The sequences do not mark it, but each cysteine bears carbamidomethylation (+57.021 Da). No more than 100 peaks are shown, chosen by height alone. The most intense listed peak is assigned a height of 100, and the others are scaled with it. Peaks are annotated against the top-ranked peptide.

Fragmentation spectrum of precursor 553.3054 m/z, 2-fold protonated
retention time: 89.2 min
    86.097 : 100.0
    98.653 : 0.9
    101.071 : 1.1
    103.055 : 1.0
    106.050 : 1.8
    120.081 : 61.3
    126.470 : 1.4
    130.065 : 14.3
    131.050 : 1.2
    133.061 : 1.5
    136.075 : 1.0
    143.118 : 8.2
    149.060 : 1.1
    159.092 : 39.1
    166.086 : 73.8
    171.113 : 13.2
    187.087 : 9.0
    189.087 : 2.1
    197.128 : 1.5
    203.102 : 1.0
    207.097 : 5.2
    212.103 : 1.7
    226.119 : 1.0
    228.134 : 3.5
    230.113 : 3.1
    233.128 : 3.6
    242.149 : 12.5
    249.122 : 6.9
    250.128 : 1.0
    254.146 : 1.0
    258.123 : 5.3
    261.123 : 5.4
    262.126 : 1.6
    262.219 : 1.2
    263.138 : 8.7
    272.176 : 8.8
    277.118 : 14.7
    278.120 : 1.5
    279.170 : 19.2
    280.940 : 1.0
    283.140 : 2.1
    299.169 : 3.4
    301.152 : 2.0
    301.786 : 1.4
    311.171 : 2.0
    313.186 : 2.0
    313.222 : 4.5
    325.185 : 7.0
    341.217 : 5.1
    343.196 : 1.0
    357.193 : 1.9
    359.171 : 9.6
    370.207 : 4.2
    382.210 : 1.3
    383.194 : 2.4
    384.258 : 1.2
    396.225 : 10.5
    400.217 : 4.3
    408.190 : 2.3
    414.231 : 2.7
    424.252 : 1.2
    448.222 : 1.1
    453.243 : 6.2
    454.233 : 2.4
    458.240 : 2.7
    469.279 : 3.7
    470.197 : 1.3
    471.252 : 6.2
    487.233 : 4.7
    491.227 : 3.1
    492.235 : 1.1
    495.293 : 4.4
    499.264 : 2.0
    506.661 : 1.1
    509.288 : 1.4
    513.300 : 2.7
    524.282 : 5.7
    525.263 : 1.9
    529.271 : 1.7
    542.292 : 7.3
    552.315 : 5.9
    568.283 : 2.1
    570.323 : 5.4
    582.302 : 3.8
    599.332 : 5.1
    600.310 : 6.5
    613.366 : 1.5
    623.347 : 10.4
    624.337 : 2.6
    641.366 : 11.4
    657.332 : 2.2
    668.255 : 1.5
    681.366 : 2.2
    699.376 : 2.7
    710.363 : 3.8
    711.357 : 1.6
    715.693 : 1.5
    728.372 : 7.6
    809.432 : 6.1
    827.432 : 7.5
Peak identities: y1+ at 166.086 | y2+ at 279.170 | b2+ at 171.113 | b3+ at 242.149 | b4+ at 341.217 | b5+ at 469.279 | b6+ at 570.323 | b7+ at 641.366 | b8+ at 827.432 | b7-H2O+ at 623.347 | b7-NH3+ at 624.337 | b8-H2O+ at 809.432 | a2+ at 143.118 | a4+ at 313.222 | a7+ at 613.366 | int QT-H2O at 212.103 | int VQ at 228.134 | int QT at 230.113 | int AW at 258.123 | int QTA-H2O at 283.140 | int AVQ at 299.169 | int QTA at 301.152 | int TAW at 359.171 | int AAVQ at 370.207 | int AVQT at 400.217 | int QTAW at 487.233 | immonium L/I at 86.097 | immonium Q at 101.071 | immonium F at 120.081 | immonium W at 159.092
Assignment: VAAVQTAWIF
Conf.: firm, 99%
Matched intensity: 65%; Stretches of unproven order: V1-A2

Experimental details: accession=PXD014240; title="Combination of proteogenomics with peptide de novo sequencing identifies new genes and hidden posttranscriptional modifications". Sample species: Sordaria macrospora. Conditions of this sample: strain: R19027 (wild type); genotype: wild type; genome: PRJNA391581; material: mycelium; time: 7 days; medium: BMM liquid medium; method: trypsin digestion, pH 8. Protease used: trypsin.